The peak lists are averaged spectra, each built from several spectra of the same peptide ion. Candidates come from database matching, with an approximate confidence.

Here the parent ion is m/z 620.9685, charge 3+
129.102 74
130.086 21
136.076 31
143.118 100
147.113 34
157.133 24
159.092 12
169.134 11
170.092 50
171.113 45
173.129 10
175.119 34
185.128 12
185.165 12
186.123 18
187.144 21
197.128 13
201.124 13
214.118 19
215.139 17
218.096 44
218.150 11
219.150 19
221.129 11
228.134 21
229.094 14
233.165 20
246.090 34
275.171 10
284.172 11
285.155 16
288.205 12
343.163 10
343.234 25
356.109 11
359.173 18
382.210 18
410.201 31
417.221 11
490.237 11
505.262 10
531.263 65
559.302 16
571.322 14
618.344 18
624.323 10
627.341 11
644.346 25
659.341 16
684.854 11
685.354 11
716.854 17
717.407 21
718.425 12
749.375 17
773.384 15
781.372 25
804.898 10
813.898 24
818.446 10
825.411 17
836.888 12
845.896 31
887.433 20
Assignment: GLEEDAEGLRAFAAM(+15.99)HK
Match confidence: 90%
Runners-up: none close
PTMs: oxidation on M15
Share of listed intensity explained: 35%
Source protein: Aspartate aminotransferase (aspC, P00509)
Stretches of unproven order: G1-L2, A6-E7, G8-M15
Assigned peaks: y1-H2O (129.102); y1-NH3 (130.086); a2 (143.118); y1 (147.113); b2 (171.113); y2 (284.172); y10²⁺ (559.302); y12-CH4SO²⁺ (627.341); y12²⁺ (659.341); y13-CH4SO²⁺ (684.854); y13-CH4SO²⁺ M+1 (685.354); y13²⁺ (716.854); y14-CH4SO²⁺ (749.375); y14²⁺ (781.372); y15-CH4SO²⁺ (813.898); y15-H2O²⁺ (836.888); y15²⁺ (845.896)

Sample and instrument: The sample is from Escherichia coli. Fragmentation: HCD.